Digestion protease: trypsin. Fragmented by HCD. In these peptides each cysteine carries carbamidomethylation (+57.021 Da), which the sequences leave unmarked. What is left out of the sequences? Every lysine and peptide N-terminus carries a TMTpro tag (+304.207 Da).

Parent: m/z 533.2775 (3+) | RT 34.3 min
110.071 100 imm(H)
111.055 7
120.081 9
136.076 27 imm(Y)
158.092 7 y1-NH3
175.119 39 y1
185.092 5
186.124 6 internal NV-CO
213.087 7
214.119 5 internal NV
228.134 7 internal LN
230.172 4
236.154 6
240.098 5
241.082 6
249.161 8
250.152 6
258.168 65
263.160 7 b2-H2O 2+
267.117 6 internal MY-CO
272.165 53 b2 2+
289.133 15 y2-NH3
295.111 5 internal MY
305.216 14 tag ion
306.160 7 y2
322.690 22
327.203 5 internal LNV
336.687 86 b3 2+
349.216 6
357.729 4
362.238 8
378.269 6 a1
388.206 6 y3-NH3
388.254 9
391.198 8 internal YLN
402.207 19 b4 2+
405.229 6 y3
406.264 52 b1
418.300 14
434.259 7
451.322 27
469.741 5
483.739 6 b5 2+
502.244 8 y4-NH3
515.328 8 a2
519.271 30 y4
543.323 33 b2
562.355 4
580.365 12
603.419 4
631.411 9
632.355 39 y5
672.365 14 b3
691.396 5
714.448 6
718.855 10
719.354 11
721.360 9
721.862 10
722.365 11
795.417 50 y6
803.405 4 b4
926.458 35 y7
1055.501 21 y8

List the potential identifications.
THEMYLNVMR
Estimated confidence: confident, 99%
Not ruled out: none close

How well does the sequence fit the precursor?
From the calculated m/z, 533.2765, an error of +1.9 ppm follows.

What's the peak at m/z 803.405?
The signal at m/z 803.405 is annotated b4: the first 4 residues (THEM), charge 1+.